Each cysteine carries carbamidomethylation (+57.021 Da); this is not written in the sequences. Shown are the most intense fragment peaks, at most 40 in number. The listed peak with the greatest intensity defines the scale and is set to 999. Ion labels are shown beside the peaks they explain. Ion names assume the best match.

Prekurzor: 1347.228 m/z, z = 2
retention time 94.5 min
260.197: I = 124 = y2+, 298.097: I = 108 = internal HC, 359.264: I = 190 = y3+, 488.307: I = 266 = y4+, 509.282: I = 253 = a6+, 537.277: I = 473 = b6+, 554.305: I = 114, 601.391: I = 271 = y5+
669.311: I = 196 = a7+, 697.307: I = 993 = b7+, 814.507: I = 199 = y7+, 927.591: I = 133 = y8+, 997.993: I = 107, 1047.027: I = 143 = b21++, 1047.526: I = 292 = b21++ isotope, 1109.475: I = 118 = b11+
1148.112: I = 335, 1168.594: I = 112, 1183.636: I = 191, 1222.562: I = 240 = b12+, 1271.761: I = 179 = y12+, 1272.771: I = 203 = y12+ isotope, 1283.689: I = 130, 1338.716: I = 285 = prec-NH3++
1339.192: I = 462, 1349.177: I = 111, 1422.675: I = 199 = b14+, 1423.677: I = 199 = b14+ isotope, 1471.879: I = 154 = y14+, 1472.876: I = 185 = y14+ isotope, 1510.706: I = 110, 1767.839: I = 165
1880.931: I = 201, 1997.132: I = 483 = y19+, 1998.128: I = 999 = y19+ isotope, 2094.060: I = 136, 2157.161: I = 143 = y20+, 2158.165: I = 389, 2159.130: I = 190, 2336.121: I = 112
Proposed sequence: GASIAHCPNSNLSLSSGLLNVLEVLK
Estimated probability: 90%
Mods: only the fixed ones | Molecular formula: C116H197N33O38S | Bond coverage: 11 of 25 | Protein's organism: Mus musculus | Measured neutral mass: 2692.441 Da | Order not fixed by the main ion series: G1-H6, P8-N11, S13-L14, S15-L18, N20-V21, L25-K26

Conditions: Species: Mus musculus. Recorded for this sample: strain: C57BL/6; material: jejunum enterocytes. Digestion protease: trypsin. The data were collected using HCD fragmentation.